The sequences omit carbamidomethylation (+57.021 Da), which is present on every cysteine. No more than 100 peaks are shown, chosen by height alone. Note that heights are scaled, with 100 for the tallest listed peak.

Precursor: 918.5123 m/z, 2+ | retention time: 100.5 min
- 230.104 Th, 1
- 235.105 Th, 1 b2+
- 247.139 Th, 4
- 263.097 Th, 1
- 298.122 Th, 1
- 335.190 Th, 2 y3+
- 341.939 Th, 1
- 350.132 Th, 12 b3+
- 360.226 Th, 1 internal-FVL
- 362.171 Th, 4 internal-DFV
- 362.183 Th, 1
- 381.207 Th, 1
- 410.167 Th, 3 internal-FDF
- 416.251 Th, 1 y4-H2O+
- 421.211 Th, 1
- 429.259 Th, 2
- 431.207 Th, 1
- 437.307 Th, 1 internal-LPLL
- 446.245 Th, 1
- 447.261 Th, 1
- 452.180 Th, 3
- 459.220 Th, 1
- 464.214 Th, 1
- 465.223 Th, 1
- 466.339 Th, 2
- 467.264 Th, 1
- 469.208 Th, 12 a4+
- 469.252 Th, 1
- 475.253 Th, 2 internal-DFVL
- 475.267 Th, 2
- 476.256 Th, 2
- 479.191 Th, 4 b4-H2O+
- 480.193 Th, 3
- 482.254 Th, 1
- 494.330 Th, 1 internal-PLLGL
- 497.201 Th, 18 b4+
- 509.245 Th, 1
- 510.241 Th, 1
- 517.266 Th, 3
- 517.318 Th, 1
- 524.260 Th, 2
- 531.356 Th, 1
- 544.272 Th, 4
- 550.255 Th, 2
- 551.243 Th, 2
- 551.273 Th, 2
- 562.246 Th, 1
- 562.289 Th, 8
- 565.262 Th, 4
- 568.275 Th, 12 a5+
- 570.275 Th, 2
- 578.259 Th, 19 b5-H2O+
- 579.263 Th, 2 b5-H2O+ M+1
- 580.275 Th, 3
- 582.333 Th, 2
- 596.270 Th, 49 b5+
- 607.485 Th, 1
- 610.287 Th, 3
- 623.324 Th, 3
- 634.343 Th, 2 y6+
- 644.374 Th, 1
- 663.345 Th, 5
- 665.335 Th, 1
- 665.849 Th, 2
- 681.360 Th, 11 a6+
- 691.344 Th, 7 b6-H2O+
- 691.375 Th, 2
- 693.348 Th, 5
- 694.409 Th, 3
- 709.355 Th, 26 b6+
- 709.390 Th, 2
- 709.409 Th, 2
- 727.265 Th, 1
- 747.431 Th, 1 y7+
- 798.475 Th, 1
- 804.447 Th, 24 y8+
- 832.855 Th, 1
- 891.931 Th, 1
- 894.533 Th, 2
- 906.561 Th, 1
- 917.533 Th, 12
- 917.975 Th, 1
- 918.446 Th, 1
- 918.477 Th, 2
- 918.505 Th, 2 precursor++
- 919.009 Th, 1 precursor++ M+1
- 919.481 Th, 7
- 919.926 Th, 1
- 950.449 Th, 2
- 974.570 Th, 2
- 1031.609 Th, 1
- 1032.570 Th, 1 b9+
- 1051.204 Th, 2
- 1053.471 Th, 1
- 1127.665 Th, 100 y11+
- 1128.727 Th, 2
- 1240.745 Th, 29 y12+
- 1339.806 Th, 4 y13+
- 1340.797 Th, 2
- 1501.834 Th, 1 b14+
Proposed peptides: {"SFDFVLPLLGLAEVTSK": "very strong"}
Modified residues: none
Formula: C87H138N18O25
Calculated mass: 1835.0081 Da
Explained intensity: 71%
Bond coverage: 9 of 16
Measured neutral mass: 1835.010 Da

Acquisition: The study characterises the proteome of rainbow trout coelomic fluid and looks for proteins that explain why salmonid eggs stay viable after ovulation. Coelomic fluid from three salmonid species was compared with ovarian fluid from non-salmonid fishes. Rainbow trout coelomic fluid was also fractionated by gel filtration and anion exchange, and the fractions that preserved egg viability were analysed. Proteins were subjected to digestion with trypsin. Note that the instrument was timsTOF Pro.